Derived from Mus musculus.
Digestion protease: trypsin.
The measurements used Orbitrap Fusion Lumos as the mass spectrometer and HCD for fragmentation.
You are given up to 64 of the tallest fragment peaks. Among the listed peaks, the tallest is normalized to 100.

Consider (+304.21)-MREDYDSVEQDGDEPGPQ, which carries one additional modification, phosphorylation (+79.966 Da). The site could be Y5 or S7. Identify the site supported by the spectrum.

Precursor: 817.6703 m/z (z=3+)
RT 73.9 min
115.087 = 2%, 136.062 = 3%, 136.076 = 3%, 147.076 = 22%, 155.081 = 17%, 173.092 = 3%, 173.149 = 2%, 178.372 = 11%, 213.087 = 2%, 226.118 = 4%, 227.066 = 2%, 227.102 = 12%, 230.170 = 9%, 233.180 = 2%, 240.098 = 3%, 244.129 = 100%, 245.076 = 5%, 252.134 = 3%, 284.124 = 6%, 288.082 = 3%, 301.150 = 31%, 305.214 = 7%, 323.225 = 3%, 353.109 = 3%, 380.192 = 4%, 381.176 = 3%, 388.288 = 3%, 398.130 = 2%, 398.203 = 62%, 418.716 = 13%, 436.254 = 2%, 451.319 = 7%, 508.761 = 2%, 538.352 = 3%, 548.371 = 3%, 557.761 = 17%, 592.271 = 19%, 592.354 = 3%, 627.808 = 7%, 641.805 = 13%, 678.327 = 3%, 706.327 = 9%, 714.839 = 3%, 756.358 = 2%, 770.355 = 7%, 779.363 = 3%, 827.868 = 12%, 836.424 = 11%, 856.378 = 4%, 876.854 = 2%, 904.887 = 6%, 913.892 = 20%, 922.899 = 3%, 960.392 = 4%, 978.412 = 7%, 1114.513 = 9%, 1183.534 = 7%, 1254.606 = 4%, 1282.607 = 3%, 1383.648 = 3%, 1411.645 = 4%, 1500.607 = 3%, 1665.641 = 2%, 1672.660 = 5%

Supporting ion data: b6++ at 557.761 and b6 at 1114.513. Fit: S7, not Y5. (+304.21)-MREDYDS(+79.97)VEQDGDEPGPQ, with S7 as the site.

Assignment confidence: 99%
Matched peaks: 244.129 is y2; 398.203 is y4; 301.150 is y3; 147.076 is y1; 913.892 is b13-H3PO4++; 592.271 is b7-H3PO4++; 155.081 is int(PG); 557.761 is b6++; 418.716 is b4++; 641.805 is b8-H3PO4++; 227.102 is y2-NH3; 827.868 is b11-H3PO4++; 836.424 is b4; 706.327 is b9-H3PO4++; 1114.513 is b6; 1183.534 is b7-H3PO4; 978.412 is b14-H3PO4++; 770.355 is b10-H3PO4++; 305.214 is whole tag; 284.124 is y3-NH3; 245.076 is int(ED); 380.192 is y4-H2O; 1411.645 is b9-H3PO4; 856.378 is b12-H3PO4++; 226.118 is y2-H2O; 381.176 is y4-NH3; 252.134 is int(PGP); 592.354 is b2; 1282.607 is b8-H3PO4; 136.076 is immonium Y; 288.082 is int(DGD); 436.254 is b1; 876.854 is b11++; 227.066 is int(ED-H2O)